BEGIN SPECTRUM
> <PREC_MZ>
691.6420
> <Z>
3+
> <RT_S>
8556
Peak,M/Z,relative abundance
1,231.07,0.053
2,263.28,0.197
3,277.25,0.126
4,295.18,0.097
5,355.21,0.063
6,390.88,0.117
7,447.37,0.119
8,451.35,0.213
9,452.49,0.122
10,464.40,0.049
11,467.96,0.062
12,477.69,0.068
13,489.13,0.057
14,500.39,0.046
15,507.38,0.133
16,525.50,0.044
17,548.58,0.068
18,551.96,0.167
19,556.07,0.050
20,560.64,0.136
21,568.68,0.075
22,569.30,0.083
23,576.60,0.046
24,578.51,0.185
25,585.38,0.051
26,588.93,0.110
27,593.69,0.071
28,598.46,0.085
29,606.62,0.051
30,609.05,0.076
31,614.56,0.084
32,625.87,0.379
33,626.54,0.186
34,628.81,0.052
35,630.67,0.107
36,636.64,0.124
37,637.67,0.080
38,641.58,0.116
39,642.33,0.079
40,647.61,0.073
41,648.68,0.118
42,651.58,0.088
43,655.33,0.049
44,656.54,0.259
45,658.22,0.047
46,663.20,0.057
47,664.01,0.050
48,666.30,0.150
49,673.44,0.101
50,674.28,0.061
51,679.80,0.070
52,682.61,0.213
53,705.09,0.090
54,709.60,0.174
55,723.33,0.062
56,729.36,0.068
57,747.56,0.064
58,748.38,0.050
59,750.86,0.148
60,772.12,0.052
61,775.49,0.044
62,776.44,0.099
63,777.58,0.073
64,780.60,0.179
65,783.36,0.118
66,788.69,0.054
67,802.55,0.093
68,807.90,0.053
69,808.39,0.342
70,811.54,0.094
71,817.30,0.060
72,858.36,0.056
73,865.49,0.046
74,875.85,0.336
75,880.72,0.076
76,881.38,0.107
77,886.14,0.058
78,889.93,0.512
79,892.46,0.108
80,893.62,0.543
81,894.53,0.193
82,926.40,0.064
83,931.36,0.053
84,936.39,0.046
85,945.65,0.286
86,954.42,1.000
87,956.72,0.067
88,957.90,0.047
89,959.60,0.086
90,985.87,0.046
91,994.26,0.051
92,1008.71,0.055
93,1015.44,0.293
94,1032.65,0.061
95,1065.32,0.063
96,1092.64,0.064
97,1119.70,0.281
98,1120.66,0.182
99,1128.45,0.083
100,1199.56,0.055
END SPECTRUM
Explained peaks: b13(2+) at 954.42, b5 at 893.62, b12(2+) at 889.93, b11(2+) at 808.39, b13-18(2+) at 945.65, b5 isotope at 894.53, b7(2+) at 578.51, b4 at 780.60, b3 at 709.60, b10(2+) at 750.86, y2-18 at 277.25, y2 at 295.18, y6 at 817.30, b6 at 1008.71
Candidate: (tmtpro)-FAWAIDM(ox)TDEDYEF (90%)
PTMs: a TMTpro tag on the N-terminus and oxidation on M7
Elemental formula: C89[13C]7H130N16[15N]2O31S
Share of listed intensity explained: 32%
Cleavages seen: 10 of 13
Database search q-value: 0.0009
Precursor neutral mass: 2071.904 Da
Stretches of unproven order: F1-W3, D9-E10

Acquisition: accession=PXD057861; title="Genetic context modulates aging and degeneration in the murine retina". Origin (species): Mus musculus. Conditions of this sample: material: retina; mixed conditions: nine mouse strains at 4, 12 and 18 months, both sexes, plus pooled carrier channel. The proteins were cleaved with trypsin. Fragmentation was carried out by CID, with Orbitrap Eclipse as the instrument. MS2 resolution: low (0.5 m/z tolerance).